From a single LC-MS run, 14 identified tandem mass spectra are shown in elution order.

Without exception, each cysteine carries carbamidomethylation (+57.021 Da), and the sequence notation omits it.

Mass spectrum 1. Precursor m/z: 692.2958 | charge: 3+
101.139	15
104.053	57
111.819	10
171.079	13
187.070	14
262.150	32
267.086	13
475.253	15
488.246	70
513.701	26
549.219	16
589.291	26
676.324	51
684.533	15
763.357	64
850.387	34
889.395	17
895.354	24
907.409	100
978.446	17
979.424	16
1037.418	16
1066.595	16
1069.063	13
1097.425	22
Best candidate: MGEVNHDQDAAGSSSTPESR
Reliability: probable
Precursor mass error: -0.1 ppm
Cleavages seen: 9 of 19
Order taken from the database: M1-D9, P17-E18, S19-R20
Ion assignments: 907.41 -> y9+, 488.25 -> y4+, 763.36 -> y7+, 104.05 -> M immonium, 676.32 -> y6+, 850.39 -> y8+, 262.15 -> y2+, 513.70 -> b9++, 589.29 -> y5+, 1097.43 -> b10+, 978.45 -> y10+, 889.40 -> y9-H2O+, 549.22 -> b10++, 187.07 -> int(GE)

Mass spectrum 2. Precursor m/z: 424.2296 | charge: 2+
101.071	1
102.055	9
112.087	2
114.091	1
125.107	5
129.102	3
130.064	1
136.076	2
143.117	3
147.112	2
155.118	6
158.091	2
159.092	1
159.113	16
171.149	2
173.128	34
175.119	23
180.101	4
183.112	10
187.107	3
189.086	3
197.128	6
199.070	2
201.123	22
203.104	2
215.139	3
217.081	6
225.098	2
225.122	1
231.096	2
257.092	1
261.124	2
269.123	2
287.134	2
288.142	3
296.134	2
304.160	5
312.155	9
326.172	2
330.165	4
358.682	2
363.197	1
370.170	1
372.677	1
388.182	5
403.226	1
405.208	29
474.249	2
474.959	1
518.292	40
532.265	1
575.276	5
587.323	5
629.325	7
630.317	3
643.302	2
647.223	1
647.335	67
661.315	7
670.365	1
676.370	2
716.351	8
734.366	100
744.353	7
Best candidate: LSEITER
Reliability: secure
Precursor mass error: -0.1 ppm
Cleavages seen: 6 of 6
Order taken from the database: none
Ion assignments: 734.37 -> y6+, 647.34 -> y5+, 518.29 -> y4+, 173.13 -> a2+, 405.21 -> y3+, 175.12 -> y1+, 201.12 -> b2+, 183.11 -> b2-H2O+, 102.06 -> E immonium, 312.16 -> b3-H2O+, 716.35 -> y6-H2O+, 629.33 -> y5-H2O+, 197.13 -> int(IT-H2O), 217.08 -> int(SE), 304.16 -> y2+, 388.18 -> y3-NH3+, 330.17 -> b3+, 189.09 -> int(SE-CO), 215.14 -> int(IT), 199.07 -> int(SE-H2O), 358.68 -> y6-H2O++, 231.10 -> int(TE), 158.09 -> y1-NH3+, 112.09 -> R-NH3 immonium, 287.13 -> y2-NH3+

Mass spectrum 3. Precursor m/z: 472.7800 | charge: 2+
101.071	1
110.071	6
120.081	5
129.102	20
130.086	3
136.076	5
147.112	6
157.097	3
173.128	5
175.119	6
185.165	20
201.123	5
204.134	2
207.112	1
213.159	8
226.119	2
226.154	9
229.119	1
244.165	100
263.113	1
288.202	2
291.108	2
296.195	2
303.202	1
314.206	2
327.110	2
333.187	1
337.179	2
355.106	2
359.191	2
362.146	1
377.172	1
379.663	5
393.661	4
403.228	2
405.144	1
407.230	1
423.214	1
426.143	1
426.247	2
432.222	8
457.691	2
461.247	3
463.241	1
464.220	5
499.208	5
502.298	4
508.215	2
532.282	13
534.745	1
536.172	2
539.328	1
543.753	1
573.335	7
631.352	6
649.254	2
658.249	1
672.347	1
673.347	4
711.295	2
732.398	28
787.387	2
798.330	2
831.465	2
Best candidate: LVTVAQTGR
Reliability: secure
Precursor mass error: +0.4 ppm
Cleavages seen: 7 of 8
Order taken from the database: T7-G8
Ion assignments: 732.40 -> y7+, 185.17 -> a2+, 532.28 -> y5+, 213.16 -> b2+, 631.35 -> y6+, 175.12 -> y1+, 461.25 -> y4+, 296.20 -> b3-H2O+, 831.47 -> y8+, 314.21 -> b3+, 101.07 -> Q immonium, 407.23 -> y8-H2O++, 333.19 -> y3+

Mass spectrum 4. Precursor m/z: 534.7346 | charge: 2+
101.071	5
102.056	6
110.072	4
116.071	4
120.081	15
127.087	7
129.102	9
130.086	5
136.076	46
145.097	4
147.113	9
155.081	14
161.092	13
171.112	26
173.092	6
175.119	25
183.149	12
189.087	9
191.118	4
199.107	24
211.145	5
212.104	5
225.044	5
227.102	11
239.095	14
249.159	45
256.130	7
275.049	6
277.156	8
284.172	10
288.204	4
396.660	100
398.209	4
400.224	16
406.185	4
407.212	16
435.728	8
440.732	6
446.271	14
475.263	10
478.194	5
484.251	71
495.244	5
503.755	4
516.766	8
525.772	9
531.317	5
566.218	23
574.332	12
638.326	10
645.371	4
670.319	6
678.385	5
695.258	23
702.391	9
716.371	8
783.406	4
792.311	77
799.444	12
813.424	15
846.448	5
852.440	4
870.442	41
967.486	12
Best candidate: LYPECCAR
Reliability: secure
Precursor mass error: +1.7 ppm
Cleavages seen: 6 of 7
Order taken from the database: C6-A7
Ion assignments: 396.66 -> y6++, 792.31 -> y6+, 136.08 -> Y immonium, 249.16 -> a2+, 175.12 -> y1+, 695.26 -> y5+, 566.22 -> y4+, 277.16 -> b2+, 102.06 -> E immonium, 478.19 -> y7++, 406.19 -> y3+

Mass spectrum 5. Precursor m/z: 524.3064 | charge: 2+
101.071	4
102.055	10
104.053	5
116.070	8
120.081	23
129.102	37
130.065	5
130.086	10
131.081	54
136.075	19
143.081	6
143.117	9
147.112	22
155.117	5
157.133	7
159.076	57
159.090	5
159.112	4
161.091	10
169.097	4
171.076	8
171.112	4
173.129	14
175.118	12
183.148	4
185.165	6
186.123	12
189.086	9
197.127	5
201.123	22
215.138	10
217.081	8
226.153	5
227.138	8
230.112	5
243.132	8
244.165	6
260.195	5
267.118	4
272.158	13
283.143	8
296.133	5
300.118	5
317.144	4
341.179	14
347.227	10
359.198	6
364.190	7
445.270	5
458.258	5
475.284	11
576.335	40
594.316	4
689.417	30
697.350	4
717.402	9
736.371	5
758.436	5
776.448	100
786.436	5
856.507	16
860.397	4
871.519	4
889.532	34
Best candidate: SALSITQSLK
Reliability: secure
Precursor mass error: +1.0 ppm
Cleavages seen: 8 of 9
Order taken from the database: S1-A2
Ion assignments: 776.45 -> y7+, 159.08 -> b2+, 131.08 -> a2+, 576.34 -> y5+, 129.10 -> y1-H2O+, 889.53 -> y8+, 689.42 -> y6+, 147.11 -> y1+, 201.12 -> int(LS), 173.13 -> int(LS-CO), 341.18 -> b4-H2O+, 272.16 -> b3+, 475.28 -> y4+, 215.14 -> int(IT), 130.09 -> y1-NH3+, 347.23 -> y3+, 244.17 -> a3+, 260.20 -> y2+, 458.26 -> y4-NH3+, 445.27 -> y8++, 230.11 -> int(TQ), 197.13 -> int(IT-H2O), 758.44 -> y7-H2O+, 317.14 -> int(TQS), 871.52 -> y8-H2O+, 101.07 -> Q immonium

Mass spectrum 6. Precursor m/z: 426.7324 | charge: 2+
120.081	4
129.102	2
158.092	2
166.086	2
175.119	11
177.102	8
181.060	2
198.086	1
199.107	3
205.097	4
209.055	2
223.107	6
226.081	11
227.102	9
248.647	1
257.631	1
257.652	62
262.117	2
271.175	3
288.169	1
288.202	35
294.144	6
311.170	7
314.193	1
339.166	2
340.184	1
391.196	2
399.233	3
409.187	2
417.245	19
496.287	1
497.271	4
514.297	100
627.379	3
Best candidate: (pyro)-QNLPEIR
Reliability: secure
Precursor mass error: +0.2 ppm
Cleavages seen: 5 of 6
Order taken from the database: Q1-N2
Ion assignments: 514.30 -> y4+, 257.65 -> y4++, 288.20 -> y2+, 417.25 -> y3+, 175.12 -> y1+, 226.08 -> b2+, 227.10 -> int(PE), 311.17 -> a3+, 497.27 -> y4-NH3+, 627.38 -> y5+, 271.18 -> y2-NH3+, 399.23 -> y3-H2O+, 199.11 -> int(PE-CO), 209.06 -> b2-NH3+, 339.17 -> b3+, 158.09 -> y1-NH3+, 340.18 -> int(LPE), 496.29 -> y4-H2O+, 314.19 -> y5++, 198.09 -> a2+, 248.65 -> y4-H2O++

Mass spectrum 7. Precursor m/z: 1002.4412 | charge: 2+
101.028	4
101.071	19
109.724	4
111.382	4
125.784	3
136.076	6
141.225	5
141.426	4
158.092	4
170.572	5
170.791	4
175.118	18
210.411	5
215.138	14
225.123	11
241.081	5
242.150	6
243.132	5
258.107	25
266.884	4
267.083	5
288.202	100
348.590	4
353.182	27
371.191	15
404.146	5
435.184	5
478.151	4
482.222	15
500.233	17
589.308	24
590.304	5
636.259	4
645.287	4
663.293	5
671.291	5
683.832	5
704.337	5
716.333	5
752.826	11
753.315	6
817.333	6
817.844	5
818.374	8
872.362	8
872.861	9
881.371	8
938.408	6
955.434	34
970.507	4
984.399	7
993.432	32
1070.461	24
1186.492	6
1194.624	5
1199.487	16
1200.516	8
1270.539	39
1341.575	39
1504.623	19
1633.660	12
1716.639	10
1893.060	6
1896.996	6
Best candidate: ELQEYAAEDHNDWDIR
Reliability: secure
Precursor mass error: +1.1 ppm
Cleavages seen: 13 of 15
Order taken from the database: E1-L2, W13-D14
Ion assignments: 288.20 -> y2+, 1341.58 -> y11+, 1270.54 -> y10+, 955.43 -> y7+, 993.43 -> parent-H2O++, 353.18 -> b3-H2O+, 258.11 -> int(QE), 589.31 -> y4+, 1070.46 -> y8+, 1504.62 -> y12+, 101.07 -> Q immonium, 175.12 -> y1+, 500.23 -> b4+, 1199.49 -> y9+, 371.19 -> b3+, 482.22 -> b4-H2O+, 215.14 -> a2+, 1633.66 -> y13+, 752.83 -> y12++, 225.12 -> b2-H2O+, 872.86 -> y14-NH3++, 818.37 -> y6+, 872.36 -> y14-H2O++, 881.37 -> y14++, 242.15 -> int(LQ), 1186.49 -> b10+, 817.33 -> y13++, 938.41 -> y7-NH3+, 136.08 -> Y immonium, 243.13 -> b2+, 704.34 -> y5+, 435.18 -> int(EYAA), 671.29 -> y11++, 663.29 -> b5+, 645.29 -> b5-H2O+, 158.09 -> y1-NH3+

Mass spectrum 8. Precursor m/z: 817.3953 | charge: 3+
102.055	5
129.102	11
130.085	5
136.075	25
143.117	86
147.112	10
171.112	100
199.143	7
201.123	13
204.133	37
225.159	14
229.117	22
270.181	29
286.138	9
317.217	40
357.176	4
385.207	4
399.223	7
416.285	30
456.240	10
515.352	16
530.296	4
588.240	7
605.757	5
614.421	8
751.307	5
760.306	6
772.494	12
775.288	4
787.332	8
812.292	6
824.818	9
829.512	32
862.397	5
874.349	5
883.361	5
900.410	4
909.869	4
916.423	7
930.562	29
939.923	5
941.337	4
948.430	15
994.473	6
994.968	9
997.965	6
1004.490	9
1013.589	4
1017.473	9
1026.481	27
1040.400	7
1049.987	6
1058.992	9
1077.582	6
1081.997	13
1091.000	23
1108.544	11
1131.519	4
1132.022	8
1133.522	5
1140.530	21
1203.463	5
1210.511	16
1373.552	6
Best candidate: AVVEGVGDHGCEYM(ox)TGGTVVVLGK
Reliability: secure
Precursor mass error: +0.9 ppm
Cleavages seen: 16 of 23
Order taken from the database: A1-V2, G7-E12, G17-T18
Ion assignments: 171.11 -> b2+, 143.12 -> a2+, 317.22 -> y3+, 204.13 -> y2+, 829.51 -> y9+, 416.29 -> y4+, 270.18 -> b3+, 930.56 -> y10+, 1026.48 -> y20++, 136.08 -> Y immonium, 1091.00 -> y21++, 229.12 -> int(VE), 1140.53 -> y22++, 515.35 -> y5+, 1210.51 -> b12+, 948.43 -> y18++, 1082.00 -> y21-H2O++, 201.12 -> int(TV), 772.49 -> y8+, 129.10 -> y1-H2O+, 147.11 -> y1+, 456.24 -> b5+, 286.14 -> int(VEG), 994.97 -> y20-CH4SO++ isotope, 1017.47 -> y20-H2O++, 1058.99 -> y21-CH4SO++, 614.42 -> y6+, 1132.02 -> y22-NH3++, 199.14 -> int(VV), 399.22 -> b4+, 997.97 -> y19++, 994.47 -> y20-CH4SO++, 1077.58 -> y11+, 102.06 -> E immonium, 605.76 -> b12++, 130.09 -> y1-NH3+, 939.92 -> y18-NH3++, 1131.52 -> y22-H2O++, 530.30 -> y11-H2O++, 909.87 -> b18-H2O++, 1013.59 -> y11-CH4SO+, 385.21 -> int(VVEG)

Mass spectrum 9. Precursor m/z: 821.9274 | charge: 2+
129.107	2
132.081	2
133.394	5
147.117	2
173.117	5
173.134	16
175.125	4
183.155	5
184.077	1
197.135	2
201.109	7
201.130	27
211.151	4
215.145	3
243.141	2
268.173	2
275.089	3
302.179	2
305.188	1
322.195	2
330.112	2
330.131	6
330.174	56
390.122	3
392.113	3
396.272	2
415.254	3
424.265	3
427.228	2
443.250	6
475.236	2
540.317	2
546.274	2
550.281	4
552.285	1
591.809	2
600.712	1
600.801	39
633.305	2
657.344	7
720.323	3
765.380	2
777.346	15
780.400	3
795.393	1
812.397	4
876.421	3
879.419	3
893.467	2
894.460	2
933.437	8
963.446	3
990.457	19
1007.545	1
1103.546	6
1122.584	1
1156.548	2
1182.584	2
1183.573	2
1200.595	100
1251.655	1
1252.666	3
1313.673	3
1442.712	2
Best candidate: SIEIPLGGVGSSAGGGER
Reliability: secure
Precursor mass error: +4.9 ppm
Cleavages seen: 10 of 17
Order taken from the database: S1-I2, S12-R18
Ion assignments: 1200.60 -> y14+, 600.80 -> y14++, 990.46 -> y12+, 777.35 -> y9+, 933.44 -> y11+, 657.34 -> y15++, 443.25 -> b4+, 1103.55 -> y13+, 720.32 -> y8+, 1313.67 -> y15+, 415.25 -> a4+, 876.42 -> y10+, 1183.57 -> y14-NH3+, 1182.58 -> y14-H2O+, 633.31 -> y7+, 1442.71 -> y16+, 552.29 -> y13++

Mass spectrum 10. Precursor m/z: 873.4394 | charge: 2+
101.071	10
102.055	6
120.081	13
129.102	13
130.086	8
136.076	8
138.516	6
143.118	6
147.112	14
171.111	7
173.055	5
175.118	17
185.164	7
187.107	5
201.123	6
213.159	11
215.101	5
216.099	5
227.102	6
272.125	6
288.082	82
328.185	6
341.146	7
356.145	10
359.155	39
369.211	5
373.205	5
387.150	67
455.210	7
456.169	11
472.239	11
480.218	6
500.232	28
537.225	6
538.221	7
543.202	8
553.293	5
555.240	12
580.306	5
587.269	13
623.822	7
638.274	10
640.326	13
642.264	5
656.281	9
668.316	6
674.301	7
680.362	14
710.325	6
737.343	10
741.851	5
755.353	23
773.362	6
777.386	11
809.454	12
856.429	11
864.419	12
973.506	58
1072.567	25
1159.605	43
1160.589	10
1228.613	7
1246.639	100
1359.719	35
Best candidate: DGDVLSSVVPHSASTFK
Reliability: secure
Precursor mass error: +0.6 ppm
Cleavages seen: 11 of 16
Order taken from the database: D1-G2, V9-P10, A13-F16
Ion assignments: 1246.64 -> y12+, 288.08 -> b3+, 387.15 -> b4+, 973.51 -> y9+, 1159.61 -> y11+, 359.16 -> a4+, 1359.72 -> y13+, 500.23 -> b5+, 1072.57 -> y10+, 755.35 -> b8-H2O+, 147.11 -> y1+, 680.36 -> y13++, 640.33 -> y6+, 587.27 -> b6+, 129.10 -> y1-H2O+, 120.08 -> F immonium, 777.39 -> y7+, 856.43 -> y8-H2O+, 472.24 -> a5+, 213.16 -> int(VL), 656.28 -> b7-H2O+, 130.09 -> y1-NH3+, 623.82 -> y12++, 185.16 -> int(VL-CO), 674.30 -> b7+, 773.36 -> b8+, 272.13 -> int(GDV), 480.22 -> int(PHSAS), 201.12 -> int(LS), 328.19 -> int(DVL), 187.11 -> int(SV), 553.29 -> y5+, 173.06 -> b2+, 373.21 -> int(SSVV), 580.31 -> y11++, 215.10 -> int(DV)

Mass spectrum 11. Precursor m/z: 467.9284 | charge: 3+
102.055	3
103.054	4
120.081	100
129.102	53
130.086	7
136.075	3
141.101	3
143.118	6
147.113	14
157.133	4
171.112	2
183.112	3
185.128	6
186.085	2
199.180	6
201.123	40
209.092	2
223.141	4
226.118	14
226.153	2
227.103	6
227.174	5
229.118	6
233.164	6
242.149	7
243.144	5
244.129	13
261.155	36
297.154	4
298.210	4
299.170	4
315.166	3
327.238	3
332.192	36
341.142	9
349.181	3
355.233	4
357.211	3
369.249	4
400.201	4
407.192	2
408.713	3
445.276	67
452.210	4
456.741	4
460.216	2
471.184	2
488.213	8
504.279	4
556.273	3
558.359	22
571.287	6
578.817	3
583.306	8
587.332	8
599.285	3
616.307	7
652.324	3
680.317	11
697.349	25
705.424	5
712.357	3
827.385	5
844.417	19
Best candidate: DLKPENFLLANK
Reliability: secure
Precursor mass error: -2.1 ppm
Cleavages seen: 9 of 11
Order taken from the database: D1-L2, P4-E5
Ion assignments: 120.08 -> F immonium, 445.28 -> y4+, 129.10 -> y1-H2O+, 201.12 -> a2+, 261.16 -> y2+, 332.19 -> y3+, 697.35 -> b6+, 558.36 -> y5+, 844.42 -> b7+, 147.11 -> y1+, 244.13 -> y2-NH3+, 680.32 -> b6-NH3+, 341.14 -> int(PEN), 488.21 -> int(PENF), 587.33 -> y10++, 583.31 -> b5+, 130.09 -> y1-NH3+, 185.13 -> int(LA), 227.10 -> int(PE), 229.12 -> b2+, 199.18 -> int(LL-CO), 227.17 -> int(LL), 827.39 -> b7-NH3+, 243.14 -> y2-H2O+, 705.42 -> y6+, 298.21 -> int(LLA), 299.17 -> int(LAN), 157.13 -> int(LA-CO), 223.14 -> y4++, 578.82 -> y10-NH3++, 357.21 -> b3+, 349.18 -> b6++, 315.17 -> y3-NH3+, 102.06 -> E immonium, 226.15 -> int(KP), 186.09 -> int(AN), 209.09 -> int(PE-H2O)

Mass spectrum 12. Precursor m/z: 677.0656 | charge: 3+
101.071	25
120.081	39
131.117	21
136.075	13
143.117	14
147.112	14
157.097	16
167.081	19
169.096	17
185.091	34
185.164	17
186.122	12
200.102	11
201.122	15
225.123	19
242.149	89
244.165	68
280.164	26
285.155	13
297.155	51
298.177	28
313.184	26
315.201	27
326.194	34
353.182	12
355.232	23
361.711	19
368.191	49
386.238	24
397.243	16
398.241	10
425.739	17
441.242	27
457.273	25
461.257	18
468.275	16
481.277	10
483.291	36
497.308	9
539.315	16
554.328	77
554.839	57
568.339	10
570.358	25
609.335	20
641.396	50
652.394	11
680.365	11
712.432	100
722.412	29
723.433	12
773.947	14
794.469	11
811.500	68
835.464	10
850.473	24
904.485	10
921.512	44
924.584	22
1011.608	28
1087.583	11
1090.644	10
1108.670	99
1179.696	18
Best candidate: IQLQAPAQAPSLVAAIAAAPK
Reliability: secure
Precursor mass error: +0.9 ppm
Cleavages seen: 18 of 20
Order taken from the database: I1-Q2, P6-A7
Ion assignments: 712.43 -> y8+, 1108.67 -> y12+, 242.15 -> b2+, 554.33 -> b5+, 244.17 -> y2+, 811.50 -> y9+, 554.84 -> y12++, 297.16 -> int(QAP), 641.40 -> y7+, 368.19 -> int(QAPA), 921.51 -> b9+, 483.29 -> b4+, 185.09 -> int(PS), 722.41 -> b7+, 298.18 -> y3-NH3+, 1011.61 -> y11+, 315.20 -> y3+, 441.24 -> int(QLQA), 313.18 -> int(LQA), 457.27 -> y5+, 101.07 -> Q immonium, 570.36 -> y6+, 386.24 -> y4+, 850.47 -> b8+, 355.23 -> b3+, 924.58 -> y10+, 225.12 -> b2-NH3+, 167.08 -> int(PS-H2O), 1179.70 -> y13+, 169.10 -> int(AP), 157.10 -> int(PS-CO), 539.32 -> int(PSLVAA), 397.24 -> int(PSLV), 201.12 -> int(SL), 147.11 -> y1+, 773.95 -> y17++, 1087.58 -> b11-H2O+, 200.10 -> int(QA), 794.47 -> y9-NH3+, 904.49 -> b9-NH3+, 497.31 -> y11-H2O++

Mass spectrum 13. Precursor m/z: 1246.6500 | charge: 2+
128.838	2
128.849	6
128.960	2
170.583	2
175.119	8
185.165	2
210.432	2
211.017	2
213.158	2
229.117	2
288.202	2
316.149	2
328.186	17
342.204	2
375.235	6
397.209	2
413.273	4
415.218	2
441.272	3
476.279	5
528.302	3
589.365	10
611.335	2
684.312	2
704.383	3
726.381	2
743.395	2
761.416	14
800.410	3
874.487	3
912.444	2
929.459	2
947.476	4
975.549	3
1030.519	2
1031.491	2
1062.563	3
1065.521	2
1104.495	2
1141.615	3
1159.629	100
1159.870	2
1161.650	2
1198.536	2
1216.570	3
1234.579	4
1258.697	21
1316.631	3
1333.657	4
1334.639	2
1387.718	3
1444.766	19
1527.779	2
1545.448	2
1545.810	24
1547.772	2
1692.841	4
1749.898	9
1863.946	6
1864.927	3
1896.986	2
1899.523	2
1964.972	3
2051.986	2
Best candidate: VLDLSTNGFTGEVPSTLGDLTSLR
Reliability: secure
Precursor mass error: +1.9 ppm
Cleavages seen: 22 of 23
Order taken from the database: V1-L2
Ion assignments: 1159.63 -> y11+, 1545.81 -> y15+, 1258.70 -> y12+, 1444.77 -> y14+, 328.19 -> b3+, 761.42 -> y7+, 589.37 -> y5+, 1749.90 -> y17+, 175.12 -> y1+, 375.24 -> y3+, 1863.95 -> y18+, 476.28 -> y4+, 1234.58 -> b12+, 413.27 -> a4+, 1333.66 -> b13+, 947.48 -> b9+, 441.27 -> b4+, 1387.72 -> y13+, 1316.63 -> b13-NH3+, 1216.57 -> b12-H2O+, 1062.56 -> y10+, 800.41 -> b8+, 975.55 -> y9+, 874.49 -> y8+, 704.38 -> y6+, 1141.62 -> y11-H2O+, 1964.97 -> y19+, 528.30 -> b5+, 2051.99 -> y20+, 1030.52 -> b10-H2O+, 929.46 -> b9-H2O+, 1031.49 -> b10-NH3+, 213.16 -> b2+, 185.17 -> a2+, 743.40 -> b7+, 229.12 -> int(LD), 342.20 -> int(LDL), 611.34 -> b6-H2O+, 316.15 -> int(DLS), 288.20 -> y2+, 1527.78 -> y15-H2O+

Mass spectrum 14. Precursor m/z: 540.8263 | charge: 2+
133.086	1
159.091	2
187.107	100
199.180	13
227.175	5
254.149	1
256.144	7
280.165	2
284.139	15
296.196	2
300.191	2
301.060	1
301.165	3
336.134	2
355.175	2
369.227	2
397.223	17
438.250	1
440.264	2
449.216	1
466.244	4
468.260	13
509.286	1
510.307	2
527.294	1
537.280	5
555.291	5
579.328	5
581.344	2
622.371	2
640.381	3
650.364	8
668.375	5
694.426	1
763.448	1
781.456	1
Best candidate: LLPWLASLPA
Reliability: secure
Precursor mass error: +0.1 ppm
Cleavages seen: 5 of 9
Order taken from the database: P3-W4, L5-A6, P9-A10
Ion assignments: 187.11 -> y2+, 397.22 -> int(LPW), 284.14 -> int(PW), 468.26 -> int(PWLA), 199.18 -> a2+, 256.14 -> int(PW-CO), 555.29 -> int(PWLAS), 668.38 -> int(PWLASL), 227.18 -> b2+, 510.31 -> b4+, 300.19 -> y3+, 159.09 -> W immonium, 781.46 -> b7+, 763.45 -> b7-H2O+, 694.43 -> b6+

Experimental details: The sample material stems from Marchantia polymorpha. The study compares Marchantia polymorpha knock-down mutants of the FERONIA homolog (Mpfer-1) and the MARIS homolog (Mpmri-1) with wild-type Tak-1 and Tak-2 by transcriptomics and proteomics. It asks how these cell wall integrity components regulate defense and abscisic acid responses. Experimental condition: run type: fraction series; material: thallus with rhizoids; pooled conditions: Tak-1, Tak-2, Mpfer-1, Mpmri-1; extract: strong cation exchange fractionation; fraction: SCX fraction 6. Proteins were proteolysed with trypsin. The peptide ions were fragmented by HCD; the mass spectrometer was Q Exactive Plus.